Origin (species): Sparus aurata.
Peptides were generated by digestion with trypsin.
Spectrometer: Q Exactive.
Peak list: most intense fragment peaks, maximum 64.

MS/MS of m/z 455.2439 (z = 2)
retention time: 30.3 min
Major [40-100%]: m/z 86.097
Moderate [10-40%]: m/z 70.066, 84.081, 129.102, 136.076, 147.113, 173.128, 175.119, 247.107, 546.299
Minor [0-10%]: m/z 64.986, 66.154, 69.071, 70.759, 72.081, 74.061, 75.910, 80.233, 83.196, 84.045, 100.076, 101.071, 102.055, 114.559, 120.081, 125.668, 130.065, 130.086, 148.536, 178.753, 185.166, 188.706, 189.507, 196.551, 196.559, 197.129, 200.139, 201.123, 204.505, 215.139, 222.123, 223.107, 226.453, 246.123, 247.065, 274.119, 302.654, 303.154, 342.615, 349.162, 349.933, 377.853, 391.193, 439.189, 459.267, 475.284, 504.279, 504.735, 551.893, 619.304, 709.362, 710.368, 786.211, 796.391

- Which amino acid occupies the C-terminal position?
  R, that is, arginine.

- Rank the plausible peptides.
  {"ISYSGNIR": "98%"}

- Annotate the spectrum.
  175.119 [y1]; 459.267 [y4]; 546.299 [y5]; 709.362 [y6]; 796.391 [y7]; 201.123 [b2]; 173.128 [a2]; 86.097 [imm(L/I)]; 136.076 [imm(Y)]